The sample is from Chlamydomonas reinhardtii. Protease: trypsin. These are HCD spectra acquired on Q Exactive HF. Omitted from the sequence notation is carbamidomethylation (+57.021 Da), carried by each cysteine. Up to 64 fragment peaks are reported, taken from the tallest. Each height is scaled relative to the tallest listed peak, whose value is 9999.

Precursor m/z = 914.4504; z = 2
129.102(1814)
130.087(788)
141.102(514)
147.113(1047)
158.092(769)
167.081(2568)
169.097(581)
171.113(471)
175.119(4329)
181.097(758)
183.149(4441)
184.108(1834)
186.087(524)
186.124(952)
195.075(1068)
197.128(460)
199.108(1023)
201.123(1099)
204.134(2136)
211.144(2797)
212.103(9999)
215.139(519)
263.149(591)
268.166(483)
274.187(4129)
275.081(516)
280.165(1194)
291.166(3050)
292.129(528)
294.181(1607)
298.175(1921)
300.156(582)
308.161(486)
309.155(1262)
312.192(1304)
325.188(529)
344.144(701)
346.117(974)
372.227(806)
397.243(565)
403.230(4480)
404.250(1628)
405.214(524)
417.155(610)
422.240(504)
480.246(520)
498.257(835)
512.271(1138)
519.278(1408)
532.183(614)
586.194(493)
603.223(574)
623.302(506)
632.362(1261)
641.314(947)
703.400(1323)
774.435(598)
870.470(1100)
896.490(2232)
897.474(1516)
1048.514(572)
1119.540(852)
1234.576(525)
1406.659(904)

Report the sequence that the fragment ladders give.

Precursor neutral mass is 1826.886 Da (m/z 914.4504, charge state 2+).

The y ladder begins at 19.018 (water plus a proton) and is read from the C-terminus:
y1 147.113: +128.095 = K
y2 204.134: +57.021 = G
y3 291.166: +87.032 = S
y4 404.250: +113.084 = L/I
y5 519.278: +115.028 = D
y6 632.362: +113.084 = L/I
y7 703.400: +71.038 = A
y8 774.435: +71.035 = A
y10 1048.514: +274.079 = a gap that fits C(+57.02) + N (order open)
y11 1119.540: +71.026 = A
y12 1234.576: +115.036 = D
y14 1406.659: +172.083 = a gap that fits A + T (order open)
Delta (MH+ - last y): 421.23 = a gap, not read here

b series, reading in from the N-terminus, initial value a proton (1.007):
b2 212.103: +211.096 = a gap that fits N + P (order open)
b3 309.155: +97.052 = P
b4 422.240: +113.085 = L/I

Sequence with mass gaps: (211.096 Da)PL(172.083 Da)DA(274.079 Da)AALDLSGK. L is written for L/I.

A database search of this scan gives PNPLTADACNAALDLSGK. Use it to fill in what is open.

211.096 = PN (calculated 211.096)
172.083 = TA (calculated 172.085)
274.079 = C[Carbamidomethyl]N (calculated 274.074)
Calculated mass 1826.883 Da; observed 1826.886 Da.

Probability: 0.99
Interpreted peaks: {"y1-H2O": 129.102, "y1-NH3": 130.087, "y1": 147.113, "a2": 184.108, "y2-H2O": 186.124, "b2-NH3": 195.075, "y2": 204.134, "b2": 212.103, "y3": 291.166, "b3-NH3": 292.129, "PLT-H2O internal": 294.181, "ALD internal": 300.156, "b3": 309.155, "PLT internal": 312.192, "NPL internal": 325.188, "ACN internal": 346.117, "y4": 404.250, "b4-NH3": 405.214, "ACNA internal": 417.155, "b4": 422.240, "PLTAD internal": 498.257, "y5": 519.278, "y6": 632.362, "y7": 703.400, "y8": 774.435, "y9-H2O": 870.470, "y10": 1048.514, "y11": 1119.540, "y12": 1234.576, "y14": 1406.659}